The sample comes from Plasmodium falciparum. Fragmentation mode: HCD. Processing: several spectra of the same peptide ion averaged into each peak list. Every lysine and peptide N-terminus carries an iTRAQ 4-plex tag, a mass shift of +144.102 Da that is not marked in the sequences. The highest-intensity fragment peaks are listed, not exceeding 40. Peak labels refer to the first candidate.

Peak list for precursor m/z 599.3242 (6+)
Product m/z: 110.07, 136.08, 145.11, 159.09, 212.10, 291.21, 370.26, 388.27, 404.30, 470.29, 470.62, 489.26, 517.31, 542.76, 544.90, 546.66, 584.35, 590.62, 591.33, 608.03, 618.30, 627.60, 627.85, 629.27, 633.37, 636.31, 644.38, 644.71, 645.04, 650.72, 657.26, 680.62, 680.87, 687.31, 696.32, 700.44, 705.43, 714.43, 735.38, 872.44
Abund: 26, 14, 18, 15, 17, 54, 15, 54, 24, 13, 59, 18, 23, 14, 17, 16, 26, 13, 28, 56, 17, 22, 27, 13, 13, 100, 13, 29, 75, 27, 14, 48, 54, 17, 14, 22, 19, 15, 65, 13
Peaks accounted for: 291.21 is y1 | 388.27 is y2 | 705.43 is y8^2+ | 470.62 is y8^3+ | 546.66 is y10^3+ | 584.35 is y11^3+ | 608.03 is y12^3+ | 650.72 is y13^3+ | 636.31 is b4 | 735.38 is b5 | 872.44 is b6 | 542.76 is b8^2+ | 696.32 is b11^2+ | 590.62 is b14^3+ | 370.26 is y2-H2O | 489.26 is b3-H2O | 618.30 is b4-H2O | 687.31 is b11-H2O^2+ | 657.26 is internal-PDYGSH | 110.07 is imm(H) | 136.08 is imm(Y) | 145.11 is whole tag
Interpretation: NFTEVHPDYGSHIQALLDKYNAEKPK 0.90
Modified residues: only the fixed ones | Chemical formula: C152[13C]12H252N40[15N]4O46 | Calculated mass: 3589.9016 Da | Bond coverage: 12 of 25 | Residues the ladder does not order: N1-E4, P7-D8, Y9-S11, H12-I13, L17-D18, K19-K24